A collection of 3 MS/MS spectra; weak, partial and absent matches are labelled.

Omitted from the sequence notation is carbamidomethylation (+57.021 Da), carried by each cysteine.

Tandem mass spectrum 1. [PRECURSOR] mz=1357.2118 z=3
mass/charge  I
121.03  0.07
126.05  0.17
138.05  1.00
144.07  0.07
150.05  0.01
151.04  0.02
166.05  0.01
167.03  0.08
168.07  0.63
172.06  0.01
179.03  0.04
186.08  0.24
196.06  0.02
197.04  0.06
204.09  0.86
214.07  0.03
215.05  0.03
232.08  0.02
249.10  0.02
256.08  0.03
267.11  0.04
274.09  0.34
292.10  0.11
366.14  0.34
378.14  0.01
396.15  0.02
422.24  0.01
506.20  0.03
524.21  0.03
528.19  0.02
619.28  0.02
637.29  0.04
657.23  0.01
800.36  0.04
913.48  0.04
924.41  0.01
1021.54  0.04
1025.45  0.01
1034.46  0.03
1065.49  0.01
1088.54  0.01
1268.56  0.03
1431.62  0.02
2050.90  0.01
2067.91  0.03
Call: unassigned

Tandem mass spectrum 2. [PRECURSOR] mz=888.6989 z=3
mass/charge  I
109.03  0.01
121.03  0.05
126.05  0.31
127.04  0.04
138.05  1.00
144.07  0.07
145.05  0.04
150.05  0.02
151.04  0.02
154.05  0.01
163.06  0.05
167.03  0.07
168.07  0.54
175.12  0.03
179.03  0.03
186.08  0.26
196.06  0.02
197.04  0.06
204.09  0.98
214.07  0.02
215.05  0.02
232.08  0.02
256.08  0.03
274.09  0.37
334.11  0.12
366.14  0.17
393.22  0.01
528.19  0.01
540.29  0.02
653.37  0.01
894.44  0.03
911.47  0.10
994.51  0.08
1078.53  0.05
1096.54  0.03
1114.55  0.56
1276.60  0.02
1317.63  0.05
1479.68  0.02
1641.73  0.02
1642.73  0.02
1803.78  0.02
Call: NGSLFAFR plus an N-glycan near 1752 Da; its composition is open, taking the precursor as the M+1 isotope peak - 0.90
Fragment matches: 175.12 y1; 393.22 y3; 540.29 y4; 653.37 y5; 138.05 oxonium HexNAc fragment; 144.07 oxonium HexNAc fragment; 168.07 oxonium HexNAc-2H2O; 186.08 oxonium HexNAc-H2O; 204.09 oxonium HexNAc; 274.09 oxonium NeuAc-H2O; 366.14 oxonium HexHexNAc; 528.19 oxonium Hex2HexNAc; 911.47 Y0; 1114.55 Y1; 1317.63 Y2; 1479.68 Y3; 1641.73 Y4; 1803.78 Y5; 1642.73 Y4 M+1

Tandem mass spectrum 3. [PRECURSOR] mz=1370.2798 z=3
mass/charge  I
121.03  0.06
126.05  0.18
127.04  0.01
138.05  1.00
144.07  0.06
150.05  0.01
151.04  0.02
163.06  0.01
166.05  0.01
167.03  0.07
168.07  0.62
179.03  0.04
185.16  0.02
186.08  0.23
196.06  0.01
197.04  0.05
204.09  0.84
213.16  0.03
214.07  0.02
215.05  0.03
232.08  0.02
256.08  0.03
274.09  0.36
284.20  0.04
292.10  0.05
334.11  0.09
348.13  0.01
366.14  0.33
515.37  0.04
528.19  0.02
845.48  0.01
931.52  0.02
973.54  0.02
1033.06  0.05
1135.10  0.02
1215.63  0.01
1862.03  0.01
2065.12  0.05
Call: VLAITYLN(+2245.80)ESQDLRVK with an M+1 precursor - 0.90
Backbone bonds with an ion: 4 of 15
Fragment matches: 515.37 y4; 845.48 y7; 213.16 b2; 284.20 b3; 1215.63 b11-NH3; 185.16 a2; 138.05 oxonium HexNAc fragment; 144.07 oxonium HexNAc fragment; 168.07 oxonium HexNAc-2H2O; 186.08 oxonium HexNAc-H2O; 204.09 oxonium HexNAc; 274.09 oxonium NeuAc-H2O; 292.10 oxonium NeuAc; 366.14 oxonium HexHexNAc; 528.19 oxonium Hex2HexNAc; 931.52 Y0++; 1033.06 Y1++; 1862.03 Y0; 2065.12 Y1

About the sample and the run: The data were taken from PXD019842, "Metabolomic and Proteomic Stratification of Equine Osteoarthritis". The sample was obtained from Equus caballus. Protease used: trypsin. The spectra were recorded on Q Exactive.